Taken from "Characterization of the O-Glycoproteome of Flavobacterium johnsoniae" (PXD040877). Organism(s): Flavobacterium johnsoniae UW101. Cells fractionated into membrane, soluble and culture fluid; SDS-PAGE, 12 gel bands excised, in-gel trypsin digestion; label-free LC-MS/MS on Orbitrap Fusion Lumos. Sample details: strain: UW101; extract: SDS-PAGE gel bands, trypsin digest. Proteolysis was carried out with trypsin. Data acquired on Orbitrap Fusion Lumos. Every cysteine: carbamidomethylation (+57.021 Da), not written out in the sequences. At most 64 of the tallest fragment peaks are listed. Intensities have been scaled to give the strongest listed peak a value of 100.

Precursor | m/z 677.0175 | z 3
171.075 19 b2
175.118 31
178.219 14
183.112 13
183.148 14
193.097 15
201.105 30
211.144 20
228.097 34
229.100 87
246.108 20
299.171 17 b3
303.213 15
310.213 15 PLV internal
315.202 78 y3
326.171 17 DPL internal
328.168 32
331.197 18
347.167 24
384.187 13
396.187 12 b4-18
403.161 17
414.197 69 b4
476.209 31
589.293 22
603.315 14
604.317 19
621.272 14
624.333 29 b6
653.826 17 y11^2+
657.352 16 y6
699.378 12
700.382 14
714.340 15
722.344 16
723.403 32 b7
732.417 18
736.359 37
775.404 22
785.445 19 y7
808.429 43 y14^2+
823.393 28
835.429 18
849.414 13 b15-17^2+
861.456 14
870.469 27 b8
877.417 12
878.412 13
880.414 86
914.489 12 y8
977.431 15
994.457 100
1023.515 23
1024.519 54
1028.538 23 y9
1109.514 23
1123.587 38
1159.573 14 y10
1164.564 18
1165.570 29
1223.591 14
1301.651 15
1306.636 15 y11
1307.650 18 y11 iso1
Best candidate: [+26.0157]-SGKDPLVFMNEKDVQPAK
Probability: 0.80
Observed mass: 2028.031 Da